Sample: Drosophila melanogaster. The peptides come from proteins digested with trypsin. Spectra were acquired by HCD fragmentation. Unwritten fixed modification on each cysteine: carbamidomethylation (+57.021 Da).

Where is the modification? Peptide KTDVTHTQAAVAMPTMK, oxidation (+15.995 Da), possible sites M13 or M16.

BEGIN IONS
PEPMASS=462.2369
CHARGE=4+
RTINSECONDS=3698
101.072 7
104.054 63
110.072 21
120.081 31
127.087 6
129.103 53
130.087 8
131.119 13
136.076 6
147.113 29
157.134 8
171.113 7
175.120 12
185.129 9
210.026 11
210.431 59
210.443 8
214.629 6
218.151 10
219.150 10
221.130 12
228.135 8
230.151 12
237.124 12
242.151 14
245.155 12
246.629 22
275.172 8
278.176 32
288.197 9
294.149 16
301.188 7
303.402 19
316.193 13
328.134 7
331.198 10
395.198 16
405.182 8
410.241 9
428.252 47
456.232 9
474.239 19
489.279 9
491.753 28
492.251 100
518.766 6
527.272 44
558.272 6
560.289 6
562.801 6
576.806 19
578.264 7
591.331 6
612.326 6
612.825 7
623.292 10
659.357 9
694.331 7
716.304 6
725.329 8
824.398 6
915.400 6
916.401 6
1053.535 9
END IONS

The modification is assigned to M16: KTDVTHTQAAVAMPTM(ox)K. It is M16, and not M13, that fits y4 2+ at 246.629, y2 at 294.149 and y4 at 492.251.

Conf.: high, 99%
Marked peaks: y1 at 147.11, y2 at 294.15, y3 at 395.20, y4 at 492.25, y4 2+ at 246.63, y5 at 623.29, y6 at 694.33, b2 at 230.15, b8 2+ at 456.23, b9 2+ at 491.75, b10 at 1053.54, b10 2+ at 527.27, b11 2+ at 576.81, b12 2+ at 612.33, y1-H2O at 129.10, y1-NH3 at 130.09, y3-CH4SO at 331.20, y4-CH4SO at 428.25, y4-H2O at 474.24, y4-CH4SO 2+ at 214.63, int(AV) at 171.11, int(AAV) at 242.15, immonium Q at 101.07, immonium M at 104.05, immonium H at 110.07, b12 2+ iso1 at 612.83